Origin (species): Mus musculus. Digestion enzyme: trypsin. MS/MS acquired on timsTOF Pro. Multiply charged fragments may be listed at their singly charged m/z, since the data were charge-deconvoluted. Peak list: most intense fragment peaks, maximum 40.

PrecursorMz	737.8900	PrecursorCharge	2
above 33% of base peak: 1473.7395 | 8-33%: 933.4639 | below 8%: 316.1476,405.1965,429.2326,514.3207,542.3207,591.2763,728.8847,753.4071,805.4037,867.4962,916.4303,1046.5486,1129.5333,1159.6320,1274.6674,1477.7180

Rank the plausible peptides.
SIDLIQK(hib)WEEK
Reliability: 90%

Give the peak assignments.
{"y3+": 405.1965, "y4+": 591.2763, "y5+": 805.4037, "y6+": 933.4639, "y7+": 1046.5486, "y8+": 1159.6320, "y9+": 1274.6674, "b3+": 316.1476, "b4+": 429.2326, "b5+": 542.3207, "y6-NH3+": 916.4303, "a5+": 514.3207, "precursor-H2O++": 728.8847}